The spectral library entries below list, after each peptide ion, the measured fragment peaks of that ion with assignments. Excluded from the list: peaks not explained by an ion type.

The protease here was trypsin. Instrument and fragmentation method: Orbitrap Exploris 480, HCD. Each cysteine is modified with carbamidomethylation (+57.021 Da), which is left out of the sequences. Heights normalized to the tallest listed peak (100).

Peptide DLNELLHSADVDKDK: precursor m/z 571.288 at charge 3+
BEGIN PEAKS
129.101	12.27 y1-H2O
130.086	4.05 y1-NH3
147.112	4.89 y1
159.076	3.31 int. SA
187.070	3.48 int. AD
201.122	100.00 a2
216.097	4.74 int. NE-CO
229.117	12.98 b2
244.091	14.69 int. NE
244.126	4.97 y2-H2O
262.139	7.23 y2
357.174	11.45 int. LNE
390.232	3.90 y3
505.264	5.28 y4
507.743	13.39 y9²⁺
564.284	9.18 y10²⁺
604.328	7.60 y5
620.824	8.04 y11²⁺
676.341	2.75 y12-H2O²⁺
685.350	11.08 y12²⁺
719.356	4.82 y6
733.365	5.54 y13-H2O²⁺
733.864	13.31 y13-NH3²⁺
742.370	32.91 y13²⁺
790.392	6.11 y7
877.414	13.60 y8
1014.484	16.14 y9
1127.561	5.73 y10
END PEAKS
Confidence in the match: 99%

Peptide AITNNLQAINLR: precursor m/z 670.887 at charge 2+
BEGIN PEAKS
157.132	69.14 a2
175.118	63.32 y1
185.126	25.63 b2
402.243	29.23 y3
586.361	60.16 y5
714.423	100.00 y6
827.504	66.06 y7
941.543	39.61 y8
1156.642	67.92 y10
END PEAKS
Confidence in the match: 99%

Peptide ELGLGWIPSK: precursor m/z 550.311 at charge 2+
BEGIN PEAKS
129.102	8.57 y1-H2O
130.086	7.04 y1-NH3
143.117	6.79 int. LG-CO
147.112	15.26 y1
171.111	6.41 int. LG
183.149	10.72 int. IP-CO
211.143	11.63 int. IP
215.137	59.13 a2
225.121	23.40 b2-H2O
234.144	10.76 y2
243.134	7.46 b2
300.155	8.26 b3
331.196	100.00 y3
444.278	18.51 y4
452.246	14.99 b5-H2O
687.378	37.18 y6
857.478	32.06 y8
END PEAKS
Confidence in the match: 99%